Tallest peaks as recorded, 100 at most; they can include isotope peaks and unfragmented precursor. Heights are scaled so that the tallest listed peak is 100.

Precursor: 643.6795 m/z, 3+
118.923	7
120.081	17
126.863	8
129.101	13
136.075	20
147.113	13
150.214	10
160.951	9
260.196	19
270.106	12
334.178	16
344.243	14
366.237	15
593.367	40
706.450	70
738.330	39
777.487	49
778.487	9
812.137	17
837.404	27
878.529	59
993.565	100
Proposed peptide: YGLTSTDVVDTALSFVIK
Confidence: firm, 99%
Modifications: none
Chemical formula: C88H141N19O29
Mass error: +1.2 ppm
Backbone bonds with an ion: 10 of 17
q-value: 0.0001
Protein match: Adenylosuccinate lyase (purB, Q99SX9)
Position in protein: 90-107
Organism: Staphylococcus aureus
Measured neutral mass: 1928.017 Da
Peptide ends: one end was not made by the enzyme
Order taken from the database: Y1-L3, T4-D7, S14-V16
Fragment assignments:
120.08: imm F
129.10: y1-H2O
136.08: imm Y
147.11: y1
260.20: y2
334.18: b3
593.37: y5
706.45: y6
738.33: b7
777.49: y7
778.49: y7 iso1
837.40: b8
878.53: y8
993.57: y9

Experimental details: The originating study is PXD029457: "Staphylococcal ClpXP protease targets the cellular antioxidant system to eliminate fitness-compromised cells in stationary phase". The biological source of the sample is Staphylococcus aureus. The peptides come from proteins digested with trypsin. Spectra from Orbitrap Fusion Lumos.